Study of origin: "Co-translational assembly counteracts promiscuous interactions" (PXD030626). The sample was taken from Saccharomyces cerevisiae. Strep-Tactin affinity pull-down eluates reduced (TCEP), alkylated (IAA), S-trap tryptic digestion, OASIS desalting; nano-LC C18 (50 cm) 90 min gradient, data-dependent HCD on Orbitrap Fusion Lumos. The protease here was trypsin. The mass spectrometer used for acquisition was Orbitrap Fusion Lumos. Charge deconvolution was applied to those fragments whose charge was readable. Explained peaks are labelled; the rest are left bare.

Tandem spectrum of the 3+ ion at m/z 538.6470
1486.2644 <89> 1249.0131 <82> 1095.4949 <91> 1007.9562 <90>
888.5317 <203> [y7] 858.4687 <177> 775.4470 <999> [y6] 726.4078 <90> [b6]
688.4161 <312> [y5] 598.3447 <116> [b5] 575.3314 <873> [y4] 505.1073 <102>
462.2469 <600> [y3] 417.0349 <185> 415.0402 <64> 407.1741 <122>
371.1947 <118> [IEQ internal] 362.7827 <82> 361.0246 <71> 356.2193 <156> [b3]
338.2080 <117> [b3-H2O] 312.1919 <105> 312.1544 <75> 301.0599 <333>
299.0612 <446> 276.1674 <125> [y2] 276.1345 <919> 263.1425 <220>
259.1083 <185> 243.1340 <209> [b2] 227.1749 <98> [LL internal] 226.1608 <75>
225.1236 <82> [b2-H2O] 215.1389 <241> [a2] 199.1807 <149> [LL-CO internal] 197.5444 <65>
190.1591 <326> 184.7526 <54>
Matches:
#1 ELLIEQISILWTR [almost certain]
Chemical formula: C75H124N18O21
Theoretical neutral mass: 1612.9188 Da
Mass error: +0.2 ppm
Explained intensity: 53%
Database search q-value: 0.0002
Protein's organism: Saccharomyces cerevisiae
Precursor neutral mass: 1612.919 Da
Stretches of unproven order: E1-L2, I4-E5, T12-R13